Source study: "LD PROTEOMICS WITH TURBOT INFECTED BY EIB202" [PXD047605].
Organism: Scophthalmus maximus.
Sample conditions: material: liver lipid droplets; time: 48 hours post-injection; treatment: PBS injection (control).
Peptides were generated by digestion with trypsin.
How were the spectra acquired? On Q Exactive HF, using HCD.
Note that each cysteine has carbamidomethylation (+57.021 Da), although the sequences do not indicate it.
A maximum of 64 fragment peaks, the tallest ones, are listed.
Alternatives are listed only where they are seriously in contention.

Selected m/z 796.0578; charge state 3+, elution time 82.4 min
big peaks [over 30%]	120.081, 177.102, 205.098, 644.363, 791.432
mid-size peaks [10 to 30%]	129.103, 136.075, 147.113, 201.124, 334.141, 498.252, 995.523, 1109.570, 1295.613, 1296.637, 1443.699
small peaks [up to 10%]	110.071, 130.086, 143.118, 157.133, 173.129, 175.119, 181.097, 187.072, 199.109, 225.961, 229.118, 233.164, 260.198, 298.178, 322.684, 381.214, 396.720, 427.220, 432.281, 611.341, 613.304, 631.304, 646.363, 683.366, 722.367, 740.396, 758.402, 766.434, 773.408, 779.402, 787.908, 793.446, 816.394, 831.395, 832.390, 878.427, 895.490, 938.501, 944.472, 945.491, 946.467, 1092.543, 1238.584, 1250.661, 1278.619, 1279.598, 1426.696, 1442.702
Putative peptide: GFEPTVEALFGENGFFPDTALK, 0.99
Elemental formula: C112H160N24O34; Monoisotopic mass: 2385.1529 Da; Error: -0.5 ppm; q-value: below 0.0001
Identified fragments:
ion	m/z
y1+ +K	147.11
y2+ +L	260.20
y4+ +TA	432.28
y6+ +PD	644.36
y6++	322.68
y7+ +F	791.43
y8+ +F	938.50
y9+ +G	995.52
y10+ +N	1109.57
y12+ +GE	1295.61
y13+ +F	1442.70
y16++ +EAL	878.43
b2+ +GF	205.10
b3+ +E	334.14
b6+ +PTV	631.30
b8+ +EA	831.40
b9+ +L	944.47
y1-H2O+	129.10
y1-NH3+	130.09
y10-NH3+	1092.54
y12-NH3+	1278.62
b6-H2O+	613.30
a2+	177.10
int TV-CO	173.13
int PT-H2O	181.10
int GE	187.07
int PT	199.11
int TV	201.12
int VE	229.12
int PTV	298.18
int EPTV	427.22
int PTVEAL	611.34
immonium F	120.08
y13+ 13C	1443.70